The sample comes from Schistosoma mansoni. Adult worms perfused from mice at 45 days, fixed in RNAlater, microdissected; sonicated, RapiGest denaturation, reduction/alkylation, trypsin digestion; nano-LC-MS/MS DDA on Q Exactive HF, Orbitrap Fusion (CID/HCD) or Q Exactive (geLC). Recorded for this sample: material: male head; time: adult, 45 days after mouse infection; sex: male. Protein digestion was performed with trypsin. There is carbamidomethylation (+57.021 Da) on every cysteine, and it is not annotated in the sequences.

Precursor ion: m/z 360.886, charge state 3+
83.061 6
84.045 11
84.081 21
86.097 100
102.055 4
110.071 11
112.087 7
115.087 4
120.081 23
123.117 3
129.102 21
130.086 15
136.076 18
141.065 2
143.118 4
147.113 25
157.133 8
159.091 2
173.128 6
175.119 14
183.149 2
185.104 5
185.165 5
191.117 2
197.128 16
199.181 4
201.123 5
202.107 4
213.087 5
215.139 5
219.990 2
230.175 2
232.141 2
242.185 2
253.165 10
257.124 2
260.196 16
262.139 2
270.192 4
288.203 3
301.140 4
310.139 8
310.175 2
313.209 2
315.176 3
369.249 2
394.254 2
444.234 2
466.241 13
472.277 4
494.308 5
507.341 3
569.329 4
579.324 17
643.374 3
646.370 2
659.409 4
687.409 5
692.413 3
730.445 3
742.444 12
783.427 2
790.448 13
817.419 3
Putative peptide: ELLRPPDIK [near certain]
Mods: none; Elemental formula: C49H85N13O14; Theoretical neutral mass: 1079.6339 Da; Share of listed intensity explained: 50%; Backbone bonds with an ion: 4 of 8; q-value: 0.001; Source protein: Adducin related protein (G4V7X9); Position in protein: 28-36; Protein's organism: Schistosoma mansoni; Measured neutral mass: 1079.636 Da; Stretches of unproven order: E1-R4, P6-D7
Fragment ions: imm(L/I) = 86.097 | y1+ = 147.113 | y1-H2O+ = 129.102 | imm(K-NH3) = 84.081 | y2+ = 260.196 | y1-NH3+ = 130.086 | int. RPPD = 466.241 | imm(E-H2O) = 84.045 | int. PPD = 310.139 | imm(R-NH3) = 112.087 | b4-H2O+ = 494.308 | a2+ = 215.139 | a1+ = 102.055 | y5+ = 569.329 | y4+ = 472.277 | y2-H2O+ = 242.185